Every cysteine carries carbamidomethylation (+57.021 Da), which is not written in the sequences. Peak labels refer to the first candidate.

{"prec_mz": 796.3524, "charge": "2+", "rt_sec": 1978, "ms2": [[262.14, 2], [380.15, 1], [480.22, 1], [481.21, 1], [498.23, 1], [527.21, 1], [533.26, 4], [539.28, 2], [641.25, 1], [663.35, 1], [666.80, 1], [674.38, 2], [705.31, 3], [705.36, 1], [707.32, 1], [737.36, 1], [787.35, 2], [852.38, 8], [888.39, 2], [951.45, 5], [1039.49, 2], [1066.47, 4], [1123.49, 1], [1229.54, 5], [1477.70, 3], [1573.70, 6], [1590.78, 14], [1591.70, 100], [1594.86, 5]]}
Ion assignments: 262.14: y2 | 533.26: y4 | 641.25: b6 | 705.31: y6 | 787.35: parent-H2O(2+) | 852.38: y7 | 951.45: y8 | 1066.47: y9 | 1229.54: y10 | 1591.70: parent
Shortlist: {"GGFTYDVFGDRN[+0.9840]DK": "90%", "GGFTYDVFGDR[+0.9840]NDK": "10%"}
Same sequence; the site is what is uncertain.
Theoretical neutral mass: 1590.6951 Da
Bonds covered: 7 of 13
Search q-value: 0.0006
Organism: Caulobacter vibrioides
Residues whose order the peaks leave open: G1-T4, G9-D10, R11-N12, D13-K14

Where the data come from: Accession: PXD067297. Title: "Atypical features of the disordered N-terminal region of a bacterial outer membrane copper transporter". Sample origin: Caulobacter vibrioides NA1000. The sample: strain: NA1000; medium: PYE. Cleavage enzyme: trypsin. Instrument = timsTOF Pro.